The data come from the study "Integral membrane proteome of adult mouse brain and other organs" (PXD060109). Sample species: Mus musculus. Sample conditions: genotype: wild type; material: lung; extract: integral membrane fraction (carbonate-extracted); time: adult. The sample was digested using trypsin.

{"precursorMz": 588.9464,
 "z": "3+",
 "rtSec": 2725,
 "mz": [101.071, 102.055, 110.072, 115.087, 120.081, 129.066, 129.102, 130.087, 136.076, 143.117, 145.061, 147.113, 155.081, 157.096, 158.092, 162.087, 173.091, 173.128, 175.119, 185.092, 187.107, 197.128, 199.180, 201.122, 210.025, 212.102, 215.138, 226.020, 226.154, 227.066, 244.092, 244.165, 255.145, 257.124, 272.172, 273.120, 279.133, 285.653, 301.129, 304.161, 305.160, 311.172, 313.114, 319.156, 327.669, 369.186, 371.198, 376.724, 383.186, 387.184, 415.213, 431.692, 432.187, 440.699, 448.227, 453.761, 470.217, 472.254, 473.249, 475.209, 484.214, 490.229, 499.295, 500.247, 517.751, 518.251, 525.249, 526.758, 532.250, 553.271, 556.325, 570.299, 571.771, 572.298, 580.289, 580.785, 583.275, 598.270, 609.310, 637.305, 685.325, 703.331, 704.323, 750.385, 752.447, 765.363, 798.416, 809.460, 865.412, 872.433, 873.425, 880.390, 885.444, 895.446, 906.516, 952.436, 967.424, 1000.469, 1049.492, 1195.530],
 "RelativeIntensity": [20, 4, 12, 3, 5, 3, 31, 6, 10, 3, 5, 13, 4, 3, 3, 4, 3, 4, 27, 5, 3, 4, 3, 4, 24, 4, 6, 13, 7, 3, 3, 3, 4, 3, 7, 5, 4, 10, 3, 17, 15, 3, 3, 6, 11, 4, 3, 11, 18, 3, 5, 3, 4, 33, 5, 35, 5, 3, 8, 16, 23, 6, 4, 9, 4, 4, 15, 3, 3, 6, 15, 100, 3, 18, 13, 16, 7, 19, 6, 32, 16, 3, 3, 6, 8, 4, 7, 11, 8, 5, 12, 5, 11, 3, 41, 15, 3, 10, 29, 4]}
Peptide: (fo)-SVREHQDSLDPNSPR
Conf.: likely
Lower-ranked matches: nothing close
Measured neutral mass: 1763.817 Da
Peak labels:
  175.12 y1
  272.17 y2
  473.25 y4
  570.30 y5
  285.65 y5^2
  685.33 y6
  798.42 y7
  885.44 y8
  1000.47 y9
  500.25 b4
  637.31 b5
  319.16 b5^2
  765.36 b6
  383.19 b6^2
  880.39 b7
  440.70 b7^2
  967.42 b8
  484.21 b8^2
  1195.53 b10
  598.27 b10^2
  158.09 y1-17
  255.15 y2-17
  553.27 y5-17
  431.69 b7-18^2
  432.19 b7-17^2
  475.21 b8-18^2
  187.11 a2
  472.25 a4
  609.31 a5
  583.28 precursor-17^3
  157.10 int. SP-28
  173.13 int. SL-28
  185.09 int. SP
  201.12 int. SL
  212.10 int. PN
  244.09 int. QD
  101.07 imm(Q)
  102.06 imm(E)
  110.07 imm(H)